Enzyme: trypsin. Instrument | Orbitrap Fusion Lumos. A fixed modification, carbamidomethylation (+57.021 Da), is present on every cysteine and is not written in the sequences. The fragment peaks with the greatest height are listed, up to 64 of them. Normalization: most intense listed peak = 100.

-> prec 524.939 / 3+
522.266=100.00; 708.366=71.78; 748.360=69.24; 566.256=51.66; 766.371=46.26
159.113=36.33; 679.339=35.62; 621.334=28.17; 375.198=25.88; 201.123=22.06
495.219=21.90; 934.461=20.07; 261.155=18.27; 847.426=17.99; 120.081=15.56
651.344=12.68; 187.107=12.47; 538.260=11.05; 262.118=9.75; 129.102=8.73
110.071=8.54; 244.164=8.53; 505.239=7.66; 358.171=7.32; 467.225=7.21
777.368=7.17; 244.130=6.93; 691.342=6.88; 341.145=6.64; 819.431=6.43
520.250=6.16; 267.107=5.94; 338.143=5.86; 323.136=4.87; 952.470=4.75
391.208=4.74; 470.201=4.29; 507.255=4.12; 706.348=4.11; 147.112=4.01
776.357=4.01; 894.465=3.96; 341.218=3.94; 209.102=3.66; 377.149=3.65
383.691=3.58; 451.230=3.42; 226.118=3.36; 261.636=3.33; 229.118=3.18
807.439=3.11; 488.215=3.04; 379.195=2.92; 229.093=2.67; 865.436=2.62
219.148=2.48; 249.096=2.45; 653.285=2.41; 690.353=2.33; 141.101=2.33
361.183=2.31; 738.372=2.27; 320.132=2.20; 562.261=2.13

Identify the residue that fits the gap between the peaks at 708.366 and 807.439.
Gap: 99.073 | Match: valine (V) | Residue mass: 99.068

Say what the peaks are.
{"147.112": "y(1) +K", "261.155": "y(2) +N", "375.198": "y(3) +N", "522.266": "y(4) +F", "261.636": "y(4)^2+", "621.334": "y(5) +V", "708.366": "y(6) +S", "807.439": "y(7) +V", "894.465": "y(8) +S", "229.118": "b(2) +DI", "495.219": "b(4) +EH", "566.256": "b(5) +A", "679.339": "b(6) +L", "766.371": "b(7) +S", "383.691": "b(7)^2+", "865.436": "b(8) +V", "952.470": "b(9) +S", "129.102": "y(1)-18", "244.130": "y(2)-17", "358.171": "y(3)-17", "505.239": "y(4)-17", "690.353": "y(6)-18", "691.342": "y(6)-17", "748.360": "b(7)-18", "847.426": "b(8)-18", "934.461": "b(9)-18", "201.123": "a(2)", "467.225": "a(4)", "538.260": "a(5)", "651.344": "a(6)", "738.372": "a(7)", "159.113": "internal SV-28", "187.107": "internal SV", "209.102": "internal HA", "229.093": "internal NN", "249.096": "internal EH-18", "262.118": "internal FN", "267.107": "internal EH", "320.132": "internal EHA-18", "338.143": "internal EHA", "361.183": "internal VFN", "451.230": "internal IEHA", "110.071": "imm(H)", "120.081": "imm(F)"}

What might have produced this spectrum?
DIEHALSVSVFNNK
Assignment confidence: 99%
Other contenders: none

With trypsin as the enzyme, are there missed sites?
There are none.

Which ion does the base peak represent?
Identity of m/z 522.266: y(4) - the last 4 residues (FNNK), charge 1+.

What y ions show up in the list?
y1, y2, y3, y4, y5, y6, y7 and y8.